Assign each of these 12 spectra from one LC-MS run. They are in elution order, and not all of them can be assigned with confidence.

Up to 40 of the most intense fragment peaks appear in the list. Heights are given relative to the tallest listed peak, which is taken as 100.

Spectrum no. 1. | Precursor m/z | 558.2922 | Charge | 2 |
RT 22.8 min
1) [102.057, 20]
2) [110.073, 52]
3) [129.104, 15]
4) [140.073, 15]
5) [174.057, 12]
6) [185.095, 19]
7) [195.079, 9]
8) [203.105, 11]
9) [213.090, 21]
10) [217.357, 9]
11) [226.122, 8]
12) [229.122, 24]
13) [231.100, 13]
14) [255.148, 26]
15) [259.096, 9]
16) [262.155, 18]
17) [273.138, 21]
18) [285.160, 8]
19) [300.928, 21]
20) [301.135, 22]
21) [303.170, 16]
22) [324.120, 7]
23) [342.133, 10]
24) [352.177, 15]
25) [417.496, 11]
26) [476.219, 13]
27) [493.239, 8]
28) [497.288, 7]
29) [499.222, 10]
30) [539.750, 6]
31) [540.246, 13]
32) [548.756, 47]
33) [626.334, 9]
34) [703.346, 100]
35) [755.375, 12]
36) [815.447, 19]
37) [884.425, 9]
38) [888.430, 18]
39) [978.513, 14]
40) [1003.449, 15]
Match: HYGALQGQNK
How sure: weak
Ions assigned: 110.073: imm H, 129.104: y1-H2O, 273.138: a2, 301.135: b2, 476.219: b9-H2O^2+, 815.447: y8, 978.513: y9

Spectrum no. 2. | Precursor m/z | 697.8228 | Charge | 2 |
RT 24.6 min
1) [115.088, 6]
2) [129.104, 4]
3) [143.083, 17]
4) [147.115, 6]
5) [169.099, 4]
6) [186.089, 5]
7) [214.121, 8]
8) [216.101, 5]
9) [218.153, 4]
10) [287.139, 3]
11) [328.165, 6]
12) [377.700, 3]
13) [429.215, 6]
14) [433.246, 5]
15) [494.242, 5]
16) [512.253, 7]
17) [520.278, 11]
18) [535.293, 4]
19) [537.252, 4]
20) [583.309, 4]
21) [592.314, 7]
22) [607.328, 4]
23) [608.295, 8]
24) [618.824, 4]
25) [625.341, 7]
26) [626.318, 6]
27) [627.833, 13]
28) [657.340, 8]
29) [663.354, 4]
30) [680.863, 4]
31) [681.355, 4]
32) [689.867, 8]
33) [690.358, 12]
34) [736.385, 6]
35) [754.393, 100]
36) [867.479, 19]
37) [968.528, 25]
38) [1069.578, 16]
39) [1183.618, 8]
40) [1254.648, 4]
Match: none found

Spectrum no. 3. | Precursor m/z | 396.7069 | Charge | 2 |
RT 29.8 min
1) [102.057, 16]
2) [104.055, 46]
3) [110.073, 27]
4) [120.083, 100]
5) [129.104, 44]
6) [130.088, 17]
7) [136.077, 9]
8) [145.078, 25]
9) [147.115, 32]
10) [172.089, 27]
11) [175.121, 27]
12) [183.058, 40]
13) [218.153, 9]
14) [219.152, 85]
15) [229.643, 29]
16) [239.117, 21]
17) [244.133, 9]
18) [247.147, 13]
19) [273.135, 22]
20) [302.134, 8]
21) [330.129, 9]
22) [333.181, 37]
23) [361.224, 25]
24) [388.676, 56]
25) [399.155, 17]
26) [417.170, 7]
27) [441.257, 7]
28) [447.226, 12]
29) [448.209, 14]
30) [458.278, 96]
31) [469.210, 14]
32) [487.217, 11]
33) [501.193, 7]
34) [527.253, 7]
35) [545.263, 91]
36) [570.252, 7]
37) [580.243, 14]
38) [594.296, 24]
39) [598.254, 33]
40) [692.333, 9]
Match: no reliable match

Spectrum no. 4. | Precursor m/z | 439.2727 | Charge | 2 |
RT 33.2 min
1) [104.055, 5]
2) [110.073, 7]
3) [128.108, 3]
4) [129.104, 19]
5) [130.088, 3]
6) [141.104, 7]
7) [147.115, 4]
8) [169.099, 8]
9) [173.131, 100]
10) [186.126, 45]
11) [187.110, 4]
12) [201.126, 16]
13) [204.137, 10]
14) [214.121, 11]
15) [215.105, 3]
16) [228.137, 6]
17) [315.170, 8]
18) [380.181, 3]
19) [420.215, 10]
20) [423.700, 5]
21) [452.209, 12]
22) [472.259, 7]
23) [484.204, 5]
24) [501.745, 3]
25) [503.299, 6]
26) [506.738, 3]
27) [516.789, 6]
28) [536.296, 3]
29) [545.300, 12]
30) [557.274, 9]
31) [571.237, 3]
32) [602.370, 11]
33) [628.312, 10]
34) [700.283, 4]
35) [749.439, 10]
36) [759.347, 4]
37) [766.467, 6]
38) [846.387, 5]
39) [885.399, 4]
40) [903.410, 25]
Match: KFVVATGR
How sure: weak
Not ruled out: KFVSLGAR (very weak)
The evidence is split between these peptides.
Ions assigned (best match): 503.299: y5, 602.370: y6, 749.439: y7

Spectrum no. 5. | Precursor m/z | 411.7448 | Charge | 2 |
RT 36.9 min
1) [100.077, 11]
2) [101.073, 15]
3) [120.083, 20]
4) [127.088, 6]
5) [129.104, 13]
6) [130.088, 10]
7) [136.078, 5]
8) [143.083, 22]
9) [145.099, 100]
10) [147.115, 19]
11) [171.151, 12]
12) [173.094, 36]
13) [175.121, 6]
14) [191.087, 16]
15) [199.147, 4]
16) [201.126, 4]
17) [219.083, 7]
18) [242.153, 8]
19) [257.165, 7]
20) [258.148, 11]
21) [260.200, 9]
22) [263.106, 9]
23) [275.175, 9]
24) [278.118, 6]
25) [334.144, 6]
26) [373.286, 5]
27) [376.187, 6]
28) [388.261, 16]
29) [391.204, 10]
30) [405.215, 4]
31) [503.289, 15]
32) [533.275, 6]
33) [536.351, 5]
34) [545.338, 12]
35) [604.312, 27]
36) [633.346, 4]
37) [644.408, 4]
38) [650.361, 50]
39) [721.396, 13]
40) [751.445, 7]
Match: ATNYLIK
How sure: strong
Order taken from the database: none
Ions assigned: 129.104: y1-H2O, 130.088: y1-NH3, 136.078: imm Y, 145.099: a2, 147.115: y1, 173.094: b2, 260.200: y2, 373.286: y3, 391.204: internal NYL, 536.351: y4, 751.445: y6
Probable second peptide in the scan: TAFDLQK (2+, m/z 411.73): 275.175: y2, 388.261: y3, 503.289: y4, 650.361: y5, 721.396: y6

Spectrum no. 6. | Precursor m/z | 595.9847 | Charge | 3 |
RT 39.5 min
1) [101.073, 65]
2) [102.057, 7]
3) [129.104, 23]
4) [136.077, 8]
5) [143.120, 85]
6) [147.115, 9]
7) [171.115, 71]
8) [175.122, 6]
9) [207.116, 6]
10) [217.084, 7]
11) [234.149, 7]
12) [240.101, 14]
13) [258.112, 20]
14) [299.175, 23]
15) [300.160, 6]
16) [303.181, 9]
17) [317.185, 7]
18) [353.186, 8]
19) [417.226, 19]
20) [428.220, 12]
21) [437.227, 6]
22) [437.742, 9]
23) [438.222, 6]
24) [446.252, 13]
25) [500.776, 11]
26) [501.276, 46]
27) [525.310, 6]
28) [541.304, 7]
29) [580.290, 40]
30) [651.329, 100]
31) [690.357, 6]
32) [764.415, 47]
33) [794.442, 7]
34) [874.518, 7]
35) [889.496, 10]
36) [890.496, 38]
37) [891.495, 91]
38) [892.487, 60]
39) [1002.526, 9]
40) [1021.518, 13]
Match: LKFNHVDLEGGDNVTK
How sure: weak
Ions assigned: 147.115: y1

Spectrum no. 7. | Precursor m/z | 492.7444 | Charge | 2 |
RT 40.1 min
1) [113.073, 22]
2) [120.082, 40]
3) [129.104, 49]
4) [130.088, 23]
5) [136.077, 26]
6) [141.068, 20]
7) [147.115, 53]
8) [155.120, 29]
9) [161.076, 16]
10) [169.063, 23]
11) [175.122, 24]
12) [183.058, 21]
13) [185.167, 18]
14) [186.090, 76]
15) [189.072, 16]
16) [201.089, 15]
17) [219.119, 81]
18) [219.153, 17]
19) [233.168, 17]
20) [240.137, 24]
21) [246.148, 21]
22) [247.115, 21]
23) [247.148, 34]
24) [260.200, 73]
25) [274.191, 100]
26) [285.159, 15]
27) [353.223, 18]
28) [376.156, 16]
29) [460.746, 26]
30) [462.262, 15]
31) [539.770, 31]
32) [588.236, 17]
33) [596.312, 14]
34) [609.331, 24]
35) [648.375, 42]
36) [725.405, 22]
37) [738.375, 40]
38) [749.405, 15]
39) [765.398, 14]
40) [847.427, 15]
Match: M(ox)VEFSDIK
How sure: very strong
Order taken from the database: M1-V2, S5-D6
Ions assigned: 120.082: imm F, 129.104: y1-H2O, 130.088: y1-NH3, 147.115: y1, 219.119: a2, 247.115: b2, 260.200: y2, 376.156: b3, 460.746: prec-CH4SO^2+, 462.262: y4, 609.331: y5, 738.375: y6

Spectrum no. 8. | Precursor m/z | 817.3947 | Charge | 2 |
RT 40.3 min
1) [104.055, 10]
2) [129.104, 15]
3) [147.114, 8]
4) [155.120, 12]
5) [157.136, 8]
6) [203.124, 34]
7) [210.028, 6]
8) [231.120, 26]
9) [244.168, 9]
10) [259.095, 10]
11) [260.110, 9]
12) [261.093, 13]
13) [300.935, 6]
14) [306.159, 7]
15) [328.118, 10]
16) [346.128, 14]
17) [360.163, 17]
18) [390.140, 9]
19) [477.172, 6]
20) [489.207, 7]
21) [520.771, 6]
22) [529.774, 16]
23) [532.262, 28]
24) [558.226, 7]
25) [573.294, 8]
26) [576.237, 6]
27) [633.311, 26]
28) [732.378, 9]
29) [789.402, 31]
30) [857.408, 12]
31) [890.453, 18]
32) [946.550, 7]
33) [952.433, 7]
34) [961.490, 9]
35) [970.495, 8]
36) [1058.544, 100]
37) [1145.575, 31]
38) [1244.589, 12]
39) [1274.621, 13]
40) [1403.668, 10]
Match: VMEESPATGVTPEMR
How sure: very strong
Order taken from the database: V1-M2, P12-R15
Ions assigned: 104.055: imm M, 203.124: a2, 231.120: b2, 259.095: internal EE, 261.093: internal ME, 328.118: internal EES-H2O, 346.128: internal EES, 360.163: b3, 390.140: internal MEE, 477.172: internal MEES, 489.207: b4, 520.771: y10-H2O^2+, 529.774: y10^2+, 532.262: y4, 558.226: b5-H2O, 573.294: y11^2+, 576.237: b5, 633.311: y5, 732.378: y6, 789.402: y7, 890.453: y8, 961.490: y9, 1058.544: y10, 1145.575: y11, 1274.621: y12, 1403.668: y13

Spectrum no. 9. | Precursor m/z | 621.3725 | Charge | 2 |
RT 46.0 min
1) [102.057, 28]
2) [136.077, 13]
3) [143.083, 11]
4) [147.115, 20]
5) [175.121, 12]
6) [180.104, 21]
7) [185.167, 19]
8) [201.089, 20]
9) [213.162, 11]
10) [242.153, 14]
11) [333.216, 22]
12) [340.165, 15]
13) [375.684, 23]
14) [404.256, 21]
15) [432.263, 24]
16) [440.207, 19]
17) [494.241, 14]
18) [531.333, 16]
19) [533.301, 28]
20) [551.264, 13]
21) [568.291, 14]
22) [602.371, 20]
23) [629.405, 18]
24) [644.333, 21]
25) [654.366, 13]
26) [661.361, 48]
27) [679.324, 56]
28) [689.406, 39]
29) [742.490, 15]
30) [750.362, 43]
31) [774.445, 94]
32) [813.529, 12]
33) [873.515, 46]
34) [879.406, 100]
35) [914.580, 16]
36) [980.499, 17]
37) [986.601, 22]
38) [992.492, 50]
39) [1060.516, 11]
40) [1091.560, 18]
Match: AAGQTALGIGLAAK
How sure: strong
Order taken from the database: G3-Q4, G8-A13
Ions assigned: 143.083: b2, 147.115: y1, 629.405: y7, 742.490: y8, 813.529: y9, 914.580: y10
Probable second peptide in the scan: HLQDGQAELVLQEASVK (3+, m/z 622.33): 333.216: y3, 404.256: y4, 494.241: b4, 533.301: y5, 551.264: b5, 661.361: y6, 679.324: b6, 750.362: b7, 774.445: y7, 873.515: y8, 879.406: b8, 986.601: y9, 992.492: b9, 1091.560: b10

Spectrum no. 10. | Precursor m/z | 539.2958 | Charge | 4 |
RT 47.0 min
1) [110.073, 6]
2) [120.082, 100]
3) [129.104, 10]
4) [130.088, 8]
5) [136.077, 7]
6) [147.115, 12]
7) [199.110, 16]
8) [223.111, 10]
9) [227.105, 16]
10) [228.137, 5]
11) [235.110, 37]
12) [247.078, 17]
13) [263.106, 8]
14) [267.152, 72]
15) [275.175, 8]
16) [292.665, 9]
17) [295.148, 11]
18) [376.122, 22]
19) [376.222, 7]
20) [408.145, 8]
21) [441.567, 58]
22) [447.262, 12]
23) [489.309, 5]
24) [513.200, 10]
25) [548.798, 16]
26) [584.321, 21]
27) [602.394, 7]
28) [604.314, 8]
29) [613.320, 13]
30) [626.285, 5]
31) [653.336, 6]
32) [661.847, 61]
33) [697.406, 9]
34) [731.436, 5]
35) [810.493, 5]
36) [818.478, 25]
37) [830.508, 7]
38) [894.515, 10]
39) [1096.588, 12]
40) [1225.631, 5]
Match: RGDYNGGTVQVIPHITDAIK
How sure: weak
Ions assigned: 110.073: imm H, 130.088: y1-NH3, 136.077: imm Y, 147.115: y1, 894.515: y8

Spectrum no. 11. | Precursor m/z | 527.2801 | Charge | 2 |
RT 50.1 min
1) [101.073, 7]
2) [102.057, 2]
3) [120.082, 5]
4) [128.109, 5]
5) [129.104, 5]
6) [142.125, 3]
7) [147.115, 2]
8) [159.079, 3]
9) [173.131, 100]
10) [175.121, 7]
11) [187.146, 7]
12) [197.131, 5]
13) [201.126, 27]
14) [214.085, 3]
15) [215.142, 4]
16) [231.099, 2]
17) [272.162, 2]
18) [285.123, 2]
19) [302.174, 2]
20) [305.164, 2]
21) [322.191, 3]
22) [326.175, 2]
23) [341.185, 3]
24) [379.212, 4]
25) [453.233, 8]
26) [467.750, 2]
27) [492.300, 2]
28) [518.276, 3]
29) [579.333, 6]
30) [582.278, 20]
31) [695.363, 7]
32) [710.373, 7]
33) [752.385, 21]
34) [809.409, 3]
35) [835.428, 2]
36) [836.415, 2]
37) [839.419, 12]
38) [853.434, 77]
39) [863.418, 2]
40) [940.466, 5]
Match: LTEMSLGFR
How sure: very strong
Organism: Leuconostoc gelidum
Order taken from the database: none
Ions assigned: 102.057: imm E, 120.082: imm F, 175.121: y1, 187.146: a2, 197.131: b2-H2O, 215.142: b2, 305.164: y2-NH3, 322.191: y2, 326.175: b3-H2O, 379.212: y3, 492.300: y4, 518.276: prec-H2O^2+, 579.333: y5, 710.373: y6, 839.419: y7, 940.466: y8

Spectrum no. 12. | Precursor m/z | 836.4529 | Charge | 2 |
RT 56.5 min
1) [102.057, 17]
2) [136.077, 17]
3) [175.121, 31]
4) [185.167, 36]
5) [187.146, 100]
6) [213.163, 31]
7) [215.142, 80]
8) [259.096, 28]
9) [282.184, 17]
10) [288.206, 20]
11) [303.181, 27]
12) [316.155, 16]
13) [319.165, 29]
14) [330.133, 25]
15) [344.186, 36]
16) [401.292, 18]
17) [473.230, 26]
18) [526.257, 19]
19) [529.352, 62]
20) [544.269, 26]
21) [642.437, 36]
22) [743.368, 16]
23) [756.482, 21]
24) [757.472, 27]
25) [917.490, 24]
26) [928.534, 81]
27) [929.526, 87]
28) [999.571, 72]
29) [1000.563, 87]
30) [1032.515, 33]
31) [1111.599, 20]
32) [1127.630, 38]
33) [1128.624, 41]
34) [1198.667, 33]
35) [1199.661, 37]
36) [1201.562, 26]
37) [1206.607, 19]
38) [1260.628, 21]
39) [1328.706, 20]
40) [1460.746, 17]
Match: TLEEAQAGDNIGALLR as its M+1 isotope
How sure: strong
Order taken from the database: T1-L2, G8-D9, G12-A13
Ions assigned: 102.057: imm E, 175.121: y1, 187.146: a2, 215.142: b2, 259.096: internal EE, 288.206: y2, 330.133: internal EEA, 344.186: b3, 401.292: y3, 473.230: b4, 526.257: b5-H2O, 529.352: y5, 544.269: b5, 642.437: y6, 743.368: b7, 756.482: y7, 928.534: y9, 999.571: y10, 1127.630: y11, 1128.624: y11 13C, 1198.667: y12, 1199.661: y12 13C

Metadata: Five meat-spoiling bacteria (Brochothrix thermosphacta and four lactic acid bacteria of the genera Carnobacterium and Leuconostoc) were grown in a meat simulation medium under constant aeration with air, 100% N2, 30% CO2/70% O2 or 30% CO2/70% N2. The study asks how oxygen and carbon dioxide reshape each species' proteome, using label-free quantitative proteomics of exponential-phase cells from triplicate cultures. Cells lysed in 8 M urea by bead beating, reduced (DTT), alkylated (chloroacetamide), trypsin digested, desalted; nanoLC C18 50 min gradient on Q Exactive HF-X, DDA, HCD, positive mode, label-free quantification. Sample details: material: bacterial cells; medium: meat simulation medium; time: exponential growth phase. Digestion: trypsin. The instrument was Q Exactive HF-X, and the fragmentation method was HCD.